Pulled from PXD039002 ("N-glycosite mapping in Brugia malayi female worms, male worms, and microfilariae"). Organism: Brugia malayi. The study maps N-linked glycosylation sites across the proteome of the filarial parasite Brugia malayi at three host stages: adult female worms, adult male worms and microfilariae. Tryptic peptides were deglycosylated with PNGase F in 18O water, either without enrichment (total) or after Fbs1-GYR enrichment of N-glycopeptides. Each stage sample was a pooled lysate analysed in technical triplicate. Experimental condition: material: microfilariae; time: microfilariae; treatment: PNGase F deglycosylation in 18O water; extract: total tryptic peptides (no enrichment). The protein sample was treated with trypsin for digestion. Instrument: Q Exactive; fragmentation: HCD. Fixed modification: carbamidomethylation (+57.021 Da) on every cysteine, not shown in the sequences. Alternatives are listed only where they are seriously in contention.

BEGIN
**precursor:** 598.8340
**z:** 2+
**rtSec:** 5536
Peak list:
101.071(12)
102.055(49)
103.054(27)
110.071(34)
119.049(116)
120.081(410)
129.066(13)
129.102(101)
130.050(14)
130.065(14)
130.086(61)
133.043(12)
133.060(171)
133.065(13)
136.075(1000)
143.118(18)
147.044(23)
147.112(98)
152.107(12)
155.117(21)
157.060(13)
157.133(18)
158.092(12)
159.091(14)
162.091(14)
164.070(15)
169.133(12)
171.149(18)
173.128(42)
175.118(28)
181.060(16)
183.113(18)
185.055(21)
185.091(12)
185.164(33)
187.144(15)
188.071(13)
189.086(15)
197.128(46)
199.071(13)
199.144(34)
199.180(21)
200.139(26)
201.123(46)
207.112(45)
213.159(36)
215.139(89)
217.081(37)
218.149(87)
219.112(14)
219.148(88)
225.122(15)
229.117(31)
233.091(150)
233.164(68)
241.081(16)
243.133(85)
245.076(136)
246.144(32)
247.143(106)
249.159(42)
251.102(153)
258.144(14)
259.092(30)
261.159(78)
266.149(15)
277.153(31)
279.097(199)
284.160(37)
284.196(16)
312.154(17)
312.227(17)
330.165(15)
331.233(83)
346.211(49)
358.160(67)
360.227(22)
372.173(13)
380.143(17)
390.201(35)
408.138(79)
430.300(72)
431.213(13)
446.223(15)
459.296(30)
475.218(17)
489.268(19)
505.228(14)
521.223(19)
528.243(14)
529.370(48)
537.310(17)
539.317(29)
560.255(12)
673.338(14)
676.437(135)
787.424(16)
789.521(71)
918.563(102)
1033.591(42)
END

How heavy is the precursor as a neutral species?
1195.653 Da, from (m/z − 1.00728) × 2.

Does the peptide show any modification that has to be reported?
Negative.

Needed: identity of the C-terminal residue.
That is lysine (K).

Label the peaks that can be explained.
147.112,y1 +K
218.149,y2 +A
331.233,y3 +L
430.300,y4 +V
529.370,y5 +V
676.437,y6 +F
789.521,y7 +L
918.563,y8 +E
1033.591,y9 +D
279.097,b2 +YD
408.138,b3 +E
521.223,b4 +L
129.102,y1-18
130.086,y1-17
200.139,y2-18
201.123,y2-17
251.102,a2
380.143,a3
171.149,int. VV-28
185.164,int. VL-28
199.144,int. VV
213.159,int. VL
215.139,int. EL-28
217.081,int. DE-28
219.148,int. FV-28
225.122,int. EL-18
233.164,int. LF-28
243.133,int. EL
245.076,int. DE
247.143,int. FV
261.159,int. LF
284.196,int. VLA
312.227,int. VVL
346.211,int. FVV
358.160,int. DEL
360.227,int. LFV
390.201,int. ELF
459.296,int. LFVV
489.268,int. ELFV
505.228,int. DELF
102.055,immonium E
120.081,immonium F
136.075,immonium Y

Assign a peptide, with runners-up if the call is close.
YDELFVVLAK 0.99

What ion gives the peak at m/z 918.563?
The ion y8 accounts for m/z 918.563: the last 8 residues (ELFVVLAK), charge 1+.